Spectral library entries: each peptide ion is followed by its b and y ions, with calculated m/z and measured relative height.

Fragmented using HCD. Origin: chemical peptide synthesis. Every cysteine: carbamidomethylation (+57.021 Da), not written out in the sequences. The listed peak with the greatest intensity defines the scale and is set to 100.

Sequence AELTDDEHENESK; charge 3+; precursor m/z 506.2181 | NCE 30
147.113(17) <y1>
201.087(65) <b2>
234.145(29) <y2>
314.171(3) <b3>
372.170(5) <y6++>
436.691(7) <y7++>
477.230(8) <y4>
494.204(12) <y8++>
551.718(30) <y9++>
602.242(93) <y10++>
606.273(8) <y5>
658.784(100) <y11++>
723.305(9) <y12++>
743.332(15) <y6>
872.374(5) <y7>
987.401(5) <y8>
1102.428(12) <y9>
1203.476(5) <y10>

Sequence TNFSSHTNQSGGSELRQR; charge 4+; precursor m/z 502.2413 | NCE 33
175.119(12) <y1>
216.098(47) <b2>
286.685(27) <y4++>
303.178(4) <y2>
363.166(3) <b3>
394.722(3) <y6++>
423.233(7) <y7++>
445.194(3) <b8++>
451.744(41) <y8++>
490.578(41) <y13+++>
495.260(55) <y9++>
519.589(23) <y14+++>
548.600(39) <y15+++>
559.289(24) <y10++>
572.363(3) <y4>
597.622(61) <y16+++>
616.311(49) <y11++>
635.637(13) <y17+++>
666.834(100) <y12++>
674.289(1) <b6>
735.364(25) <y13++>
778.880(24) <y14++>
822.396(23) <y15++>

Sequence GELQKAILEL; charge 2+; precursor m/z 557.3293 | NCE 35
132.102(85) <y1>
187.071(49) <b2>
261.145(16) <y2>
300.155(23) <b3>
314.177(2) <b6++>
374.229(7) <y3>
427.261(10) <b8++>
428.214(17) <b4>
556.309(14) <b5>
627.346(81) <b6>
686.445(19) <y6>
740.430(100) <b7>
814.503(10) <y7>
853.514(49) <b8>
927.587(7) <y8>
982.557(15) <b9>

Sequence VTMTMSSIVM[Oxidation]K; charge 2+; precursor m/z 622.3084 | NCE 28
147.113(11) <y1>
201.123(51) <b2>
294.148(25) <y2>
332.164(3) <b3>
393.217(23) <y3>
406.206(2) <y7++>
433.212(14) <b4>
456.730(4) <y8++>
506.301(7) <y4>
522.250(9) <y9++>
572.774(3) <y10++>
593.333(20) <y5>
651.284(2) <b6>
680.365(70) <y6>
811.405(70) <y7>
851.400(2) <b8>
912.453(100) <y8>
1043.493(83) <y9>
1144.541(24) <y10>

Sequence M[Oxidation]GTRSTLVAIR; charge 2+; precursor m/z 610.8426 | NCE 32
175.119(100) <y1>
205.064(9) <b2>
288.203(9) <y2>
359.240(16) <y3>
458.309(12) <y4>
523.787(7) <b10++>
672.440(15) <y6>
759.472(30) <y7>
862.445(16) <b8>
933.482(26) <b9>
1046.566(24) <b10>

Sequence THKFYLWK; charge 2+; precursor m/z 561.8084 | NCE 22
147.113(29) <y1>
239.114(94) <b2>
333.192(17) <y2>
367.209(13) <b3>
446.276(4) <y3>
488.756(9) <b7++>
511.285(37) <y7++>
514.277(7) <b4>
609.340(9) <y4>
677.341(5) <b5>
756.408(41) <y5>
790.425(11) <b6>
884.503(100) <y6>
976.504(21) <b7>

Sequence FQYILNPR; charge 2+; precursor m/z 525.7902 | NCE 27
175.119(1) <y1>
272.172(7) <y2>
276.134(48) <b2>
306.695(1) <y5++>
386.215(8) <y3>
439.198(11) <b3>
452.256(2) <y7++>
499.299(21) <y4>
552.282(2) <b4>
612.383(24) <y5>
665.366(1) <b5>
775.446(100) <y6>
779.409(1) <b6>
903.505(2) <y7>

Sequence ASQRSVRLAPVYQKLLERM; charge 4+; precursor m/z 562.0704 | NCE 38
150.058(5) <y1>
159.076(1) <b2>
222.122(2) <b4++>
306.159(10) <y2>
323.858(5) <b9+++>
331.189(1) <y5++>
356.209(1) <b10+++>
393.222(6) <b7++>
395.236(4) <y6++>
435.202(16) <y3>
443.236(2) <b4>
449.764(3) <b8++>
485.283(47) <b9++>
533.809(10) <b10++>
540.797(1) <y8++>
548.286(65) <y4>
566.665(10) <b15+++>
583.344(100) <b11++>
604.360(1) <b16+++>
638.858(3) <y10++>
661.370(81) <y5>
664.875(67) <b12++>
674.376(4) <y11++>
728.905(41) <b13++>
789.465(34) <y6>
792.952(15) <b14++>
849.494(2) <b15++>
917.524(8) <y7>
1080.587(2) <y8>
1328.743(1) <b12>

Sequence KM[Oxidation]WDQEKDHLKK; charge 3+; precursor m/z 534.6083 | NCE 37
147.113(100) <y1>
275.208(63) <y2>
388.292(25) <y3>
525.351(38) <y4>
570.804(21) <y9++>
577.244(15) <b4>
640.378(29) <y5>
768.473(18) <y6>
897.515(19) <y7>

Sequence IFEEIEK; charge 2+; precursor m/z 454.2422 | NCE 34
147.113(72) <y1>
261.160(16) <b2>
276.155(47) <y2>
389.239(32) <y3>
397.700(8) <y6++>
518.282(32) <y4>
519.245(17) <b4>
647.325(95) <y5>
794.393(100) <y6>